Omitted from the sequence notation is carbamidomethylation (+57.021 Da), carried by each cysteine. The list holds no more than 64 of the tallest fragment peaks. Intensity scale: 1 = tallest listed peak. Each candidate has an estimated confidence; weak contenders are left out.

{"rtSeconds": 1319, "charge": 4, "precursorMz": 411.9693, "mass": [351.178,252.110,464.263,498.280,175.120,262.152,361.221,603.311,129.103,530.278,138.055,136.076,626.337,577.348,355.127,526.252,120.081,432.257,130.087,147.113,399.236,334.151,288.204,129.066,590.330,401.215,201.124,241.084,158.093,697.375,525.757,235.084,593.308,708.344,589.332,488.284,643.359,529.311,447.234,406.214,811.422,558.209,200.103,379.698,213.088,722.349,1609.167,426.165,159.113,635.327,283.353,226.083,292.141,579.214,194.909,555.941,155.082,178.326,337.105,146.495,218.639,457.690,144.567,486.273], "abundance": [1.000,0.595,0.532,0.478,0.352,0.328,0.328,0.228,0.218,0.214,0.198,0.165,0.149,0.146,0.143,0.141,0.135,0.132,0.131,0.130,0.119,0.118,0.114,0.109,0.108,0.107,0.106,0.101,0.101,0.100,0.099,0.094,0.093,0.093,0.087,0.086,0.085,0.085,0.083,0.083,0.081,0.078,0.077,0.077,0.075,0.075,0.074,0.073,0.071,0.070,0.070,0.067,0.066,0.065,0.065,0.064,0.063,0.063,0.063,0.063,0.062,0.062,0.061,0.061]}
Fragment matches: 175.12 is y_1+ +R | 262.15 is y_2+ +S | 361.22 is y_3+ +V | 498.28 is y_4+ +H | 626.34 is y_5+ +Q | 697.38 is y_6+ +A | 811.42 is y_7+ +N | 406.21 is y_7++ | 252.11 is b_2+ +NH | 351.18 is b_3+ +V | 464.26 is b_4+ +I | 577.35 is b_5+ +L | 158.09 is y_1-NH3+ | 525.76 is y_9-H2O++ | 526.25 is y_9-NH3++ | 235.08 is b_2-NH3+ | 334.15 is b_3-NH3+ | 447.23 is b_4-NH3+ | 200.10 is internal AQ
Candidate sequences:
#1 NHVILQENAQHVSR (0.99)
PTMs: none | Chemical formula: C69H113N25O22 | Calculated mass: 1643.8492 Da | Error: -0.7 ppm | Bonds covered: 11 of 13 | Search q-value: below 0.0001 | From protein: CWF19-like protein 1 (cwf19l1, A0A8C4HAU5) | Position in protein: 210-223 | Species: Dicentrarchus labrax | Observed mass: 1643.848 Da | Stretches of unproven order: N1-H2, Q6-E7

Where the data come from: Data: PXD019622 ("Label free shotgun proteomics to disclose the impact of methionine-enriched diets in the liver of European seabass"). Organism of origin: Dicentrarchus labrax. The proteins were cleaved with trypsin. Instrument of acquisition: Q Exactive.